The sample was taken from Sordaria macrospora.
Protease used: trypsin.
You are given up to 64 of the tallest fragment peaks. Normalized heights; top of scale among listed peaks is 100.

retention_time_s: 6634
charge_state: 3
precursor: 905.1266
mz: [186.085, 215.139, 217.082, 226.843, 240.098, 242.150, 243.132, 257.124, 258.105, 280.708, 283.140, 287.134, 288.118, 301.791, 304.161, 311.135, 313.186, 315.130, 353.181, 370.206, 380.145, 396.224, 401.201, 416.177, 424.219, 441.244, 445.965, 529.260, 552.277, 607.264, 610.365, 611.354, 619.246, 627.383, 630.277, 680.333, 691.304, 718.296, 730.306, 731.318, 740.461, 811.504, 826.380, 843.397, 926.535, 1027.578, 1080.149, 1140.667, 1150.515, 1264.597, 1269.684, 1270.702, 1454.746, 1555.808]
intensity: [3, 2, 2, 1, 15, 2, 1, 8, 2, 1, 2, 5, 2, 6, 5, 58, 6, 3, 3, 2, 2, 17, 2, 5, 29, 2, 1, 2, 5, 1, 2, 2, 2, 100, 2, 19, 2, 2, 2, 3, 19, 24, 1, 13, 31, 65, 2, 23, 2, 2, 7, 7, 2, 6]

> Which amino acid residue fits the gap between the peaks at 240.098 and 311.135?
The spacing comes out at 71.037. That corresponds to alanine (A), residue mass 71.037.

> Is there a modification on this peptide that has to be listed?
Modified: yes (cyclisation to pyroglutamate on the N-terminus).

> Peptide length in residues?
24 amino acid residues.

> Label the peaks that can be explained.
304.161 y2 | 627.383 y5 | 740.461 y6 | 811.504 y7 | 926.535 y8 | 1027.578 y9 | 1140.667 y10 | 240.098 b2 | 311.135 b3 | 424.219 b4 | 552.277 b5 | 680.333 b6 | 843.397 b7 | 287.134 y2-NH3 | 826.380 b7-NH3 | 283.140 a3 | 396.224 a4 | 215.139 int(IT) | 217.082 int(TD) | 242.150 int(LQ) | 243.132 int(EI) | 257.124 int(QQ) | 288.118 int(TDA) | 313.186 int(QAL) | 315.130 int(GQE) | 370.206 int(LQQ) | 380.145 int(YTD) | 401.201 int(ITDA) | 416.177 int(TGQE) | 441.244 int(QALQ)

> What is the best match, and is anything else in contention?
[-17.0265]-QQALQQYTDVTGQEITDAIPLLER
P(correct): 99%